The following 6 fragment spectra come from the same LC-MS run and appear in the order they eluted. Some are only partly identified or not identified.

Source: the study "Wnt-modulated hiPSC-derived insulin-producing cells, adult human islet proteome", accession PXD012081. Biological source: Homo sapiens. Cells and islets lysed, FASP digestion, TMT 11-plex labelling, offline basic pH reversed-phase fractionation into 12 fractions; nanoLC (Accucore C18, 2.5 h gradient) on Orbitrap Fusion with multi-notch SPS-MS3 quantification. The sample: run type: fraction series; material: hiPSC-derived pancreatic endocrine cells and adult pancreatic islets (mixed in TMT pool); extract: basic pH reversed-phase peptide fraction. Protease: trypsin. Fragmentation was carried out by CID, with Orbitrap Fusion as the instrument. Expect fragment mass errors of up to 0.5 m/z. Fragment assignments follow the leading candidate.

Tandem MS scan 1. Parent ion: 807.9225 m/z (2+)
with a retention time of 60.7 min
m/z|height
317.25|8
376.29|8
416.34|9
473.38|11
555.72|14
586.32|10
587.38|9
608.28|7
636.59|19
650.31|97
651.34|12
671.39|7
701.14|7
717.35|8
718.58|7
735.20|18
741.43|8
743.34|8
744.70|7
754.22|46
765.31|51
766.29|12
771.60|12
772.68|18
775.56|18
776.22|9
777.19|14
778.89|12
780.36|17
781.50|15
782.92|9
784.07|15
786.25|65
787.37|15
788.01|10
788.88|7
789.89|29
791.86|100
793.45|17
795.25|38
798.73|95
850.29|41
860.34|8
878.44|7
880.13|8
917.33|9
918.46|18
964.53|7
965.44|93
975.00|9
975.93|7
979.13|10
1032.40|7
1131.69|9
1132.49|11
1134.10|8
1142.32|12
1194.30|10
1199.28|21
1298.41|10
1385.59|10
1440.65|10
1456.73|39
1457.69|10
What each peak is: 317.25 = b1, 416.34 = b2, 473.38 = b3, 608.28 = a4, 650.31 = y5, 651.34 = y5 isotope, 717.35 = b5-18, 735.20 = b5, 765.31 = y6, 766.29 = y6 isotope, 798.73 = precursor-18^2, 850.29 = b6, 880.13 = y7, 965.44 = b7, 1142.32 = y9, 1199.28 = y10, 1298.41 = y11, 1440.65 = b11
Rank 1: [+229.1629]-SVGYVDDTQFVR
Confidence: very high, 99%
Observed mass: 1613.830 Da
Termini: one end was not made by the enzyme

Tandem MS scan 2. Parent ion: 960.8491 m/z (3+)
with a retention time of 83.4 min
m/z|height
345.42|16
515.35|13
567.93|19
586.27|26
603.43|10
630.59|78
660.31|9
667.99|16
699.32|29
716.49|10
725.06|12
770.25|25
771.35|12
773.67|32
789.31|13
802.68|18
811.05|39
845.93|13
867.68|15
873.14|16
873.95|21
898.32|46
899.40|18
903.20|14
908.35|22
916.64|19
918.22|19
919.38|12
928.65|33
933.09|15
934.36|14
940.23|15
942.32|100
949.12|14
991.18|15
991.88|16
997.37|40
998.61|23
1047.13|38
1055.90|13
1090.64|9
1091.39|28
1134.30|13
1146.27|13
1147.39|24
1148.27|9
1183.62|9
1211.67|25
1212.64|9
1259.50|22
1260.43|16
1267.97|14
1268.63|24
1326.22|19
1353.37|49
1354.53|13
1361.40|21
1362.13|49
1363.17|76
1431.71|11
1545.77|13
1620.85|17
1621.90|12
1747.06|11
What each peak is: 567.93 = b9^2, 586.27 = b4, 603.43 = b10^2, 630.59 = y8^2, 660.31 = y3, 667.99 = b11^2, 699.32 = b5, 716.49 = y10^2 or b12-17^2, 725.06 = b12^2, 770.25 = b6, 771.35 = b6 isotope, 773.67 = y11^2, 789.31 = y4, 811.05 = b14^2, 845.93 = y21^3, 867.68 = b15^2, 873.14 = y13^2, 898.32 = b7, 899.40 = b7 isotope, 916.64 = b16^2, 918.22 = y5, 919.38 = y5 isotope, 942.32 = y14^2, 991.88 = y15^2, 997.37 = b8, 1047.13 = y6, 1055.90 = y16^2, 1091.39 = y17^2, 1134.30 = b9, 1146.27 = y7, 1147.39 = y18^2, 1211.67 = y20^2, 1259.50 = y8, 1260.43 = y8 isotope, 1267.97 = y21^2, 1353.37 = b21^2, 1431.71 = y10, 1545.77 = y11
Rank 1: [+229.1629]-DLGALAQVHAENGDIVEEEQK[+229.1629]R as its M+1 isotope
Confidence: high, 85%
Other possibilities: [+229.1629]-DLGALAQVHAEN[+0.9840]GDIVEEEQK[+229.1629]R, very low, 10%
Observed mass: 2879.525 Da (M+1 peak)

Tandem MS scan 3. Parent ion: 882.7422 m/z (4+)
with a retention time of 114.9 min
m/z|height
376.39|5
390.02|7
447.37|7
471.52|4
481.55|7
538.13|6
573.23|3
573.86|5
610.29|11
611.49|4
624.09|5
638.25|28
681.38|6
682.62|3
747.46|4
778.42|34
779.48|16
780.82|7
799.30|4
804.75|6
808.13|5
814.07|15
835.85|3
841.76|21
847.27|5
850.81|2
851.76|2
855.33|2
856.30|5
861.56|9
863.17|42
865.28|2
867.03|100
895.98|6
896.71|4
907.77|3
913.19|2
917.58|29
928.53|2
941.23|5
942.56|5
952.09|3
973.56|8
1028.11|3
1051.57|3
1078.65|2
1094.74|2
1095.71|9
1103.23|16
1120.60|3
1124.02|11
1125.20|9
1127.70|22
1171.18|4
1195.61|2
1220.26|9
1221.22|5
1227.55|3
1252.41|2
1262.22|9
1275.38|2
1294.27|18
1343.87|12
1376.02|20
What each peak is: 376.39 = y1, 447.37 = y2, 610.29 = y3, 611.49 = y3 isotope, 638.25 = b8^2, 681.38 = y4, 778.42 = y5, 779.48 = y5 isotope, 814.07 = b19^3, 863.17 = b20^3, 913.19 = b13^2, 973.56 = b23^3, 1078.65 = y17^2, 1220.26 = b19^2, 1343.87 = a9
Rank 1: [+229.1629]-SGK[+229.1629]TELAEPIAIRPTSETVM[+15.9949]YPAYAK[+229.1629] as its M+1 isotope
Confidence: moderate, 65%
Other possibilities: [+229.1629]-SGK[+229.1629]TELAEPIAIR[+0.9840]PTSETVM[+15.9949]YPAYAK[+229.1629], very low, 10%
Observed mass: 3526.940 Da (M+1 peak)

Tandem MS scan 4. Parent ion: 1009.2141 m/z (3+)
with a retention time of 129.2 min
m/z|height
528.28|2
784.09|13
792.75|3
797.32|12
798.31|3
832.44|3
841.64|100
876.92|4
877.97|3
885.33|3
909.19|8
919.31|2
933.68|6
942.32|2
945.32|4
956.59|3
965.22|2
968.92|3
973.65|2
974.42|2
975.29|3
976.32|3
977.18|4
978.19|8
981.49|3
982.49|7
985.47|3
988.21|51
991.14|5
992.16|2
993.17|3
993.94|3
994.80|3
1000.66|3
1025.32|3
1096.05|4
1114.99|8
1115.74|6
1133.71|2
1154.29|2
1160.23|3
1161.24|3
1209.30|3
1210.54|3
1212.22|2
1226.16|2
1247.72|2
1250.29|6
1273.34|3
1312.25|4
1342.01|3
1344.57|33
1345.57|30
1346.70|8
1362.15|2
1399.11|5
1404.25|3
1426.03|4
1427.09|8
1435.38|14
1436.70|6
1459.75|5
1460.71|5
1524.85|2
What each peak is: 528.28 = b4, 784.09 = b12^2, 797.32 = b7, 798.31 = b7 isotope, 841.64 = b13^2, 876.92 = b14^2, 909.19 = y15^2, 933.68 = b15^2, 968.92 = b16^2, 975.29 = y9, 1025.32 = b9, 1114.99 = y19^2, 1212.22 = b21^2, 1312.25 = b23^2, 1344.57 = y13, 1345.57 = y13 isotope, 1459.75 = y14, 1460.71 = y14 isotope
Rank 1: [+229.1629]-GGPSPGDVEAIK[+229.1629]N[+0.9840]AIANASTLAEVER
Confidence: very high, 98%
Observed mass: 3024.620 Da

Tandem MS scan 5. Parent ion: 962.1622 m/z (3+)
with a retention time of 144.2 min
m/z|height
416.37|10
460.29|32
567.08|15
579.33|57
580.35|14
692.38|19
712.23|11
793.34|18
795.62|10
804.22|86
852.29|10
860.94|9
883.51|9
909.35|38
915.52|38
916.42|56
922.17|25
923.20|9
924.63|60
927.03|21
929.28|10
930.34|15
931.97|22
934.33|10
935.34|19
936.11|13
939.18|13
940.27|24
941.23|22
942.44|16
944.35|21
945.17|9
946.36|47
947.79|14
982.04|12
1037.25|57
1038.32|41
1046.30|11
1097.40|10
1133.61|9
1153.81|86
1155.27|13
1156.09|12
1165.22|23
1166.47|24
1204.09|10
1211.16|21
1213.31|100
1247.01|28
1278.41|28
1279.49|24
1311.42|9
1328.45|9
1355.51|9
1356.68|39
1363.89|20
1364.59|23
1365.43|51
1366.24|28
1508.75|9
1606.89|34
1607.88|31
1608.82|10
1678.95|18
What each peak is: nothing assigned
Rank 1: none found
Observed mass: 2883.465 Da

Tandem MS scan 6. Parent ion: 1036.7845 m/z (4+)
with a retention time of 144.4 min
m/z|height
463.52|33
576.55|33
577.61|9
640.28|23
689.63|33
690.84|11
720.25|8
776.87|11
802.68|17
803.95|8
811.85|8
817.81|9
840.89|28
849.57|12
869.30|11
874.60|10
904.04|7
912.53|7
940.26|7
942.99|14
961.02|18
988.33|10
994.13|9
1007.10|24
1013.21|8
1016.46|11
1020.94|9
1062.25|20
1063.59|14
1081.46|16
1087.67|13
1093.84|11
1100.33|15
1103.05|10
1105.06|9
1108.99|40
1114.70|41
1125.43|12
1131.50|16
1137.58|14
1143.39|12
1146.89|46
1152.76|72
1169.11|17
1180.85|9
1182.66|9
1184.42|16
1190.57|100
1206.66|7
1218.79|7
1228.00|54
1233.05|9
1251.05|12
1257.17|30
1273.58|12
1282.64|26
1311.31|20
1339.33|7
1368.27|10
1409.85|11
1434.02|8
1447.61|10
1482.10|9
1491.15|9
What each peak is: 463.52 = y2, 576.55 = y3, 577.61 = y3 isotope, 640.28 = y18^3 or b7^2, 689.63 = y4, 720.25 = b8^2, 802.68 = y5, 912.53 = b21^3, 942.99 = b12^2, 1007.10 = b13^2, 1013.21 = b25^3, 1063.59 = b14^2, 1152.76 = b29^3, 1182.66 = b16^2, 1190.57 = b30^3, 1228.00 = b31^3, 1233.05 = y23^2, 1257.17 = b32^3, 1282.64 = b18^2, 1311.31 = b19^2, 1368.27 = b21^2, 1409.85 = y12 or b22-18^2, 1434.02 = y26^2, 1447.61 = b23^2, 1491.15 = b24^2 or y27^2
Rank 1: [+229.1629]-K[+229.1629]EAESC[+57.0215]DC[+57.0215]LQ[+0.9840]GFQLTHSLGGGTGSGM[+15.9949]GTLLISK[+229.1629]
Confidence: very low, 30%
Other possibilities: [+229.1629]-K[+229.1629]EAESC[+57.0215]DC[+57.0215]LQ[+0.9840]GFQLTHSLGGGTGSGM[+15.9949]GTLLLSK[+229.1629], very low, 15%
Observed mass: 4143.109 Da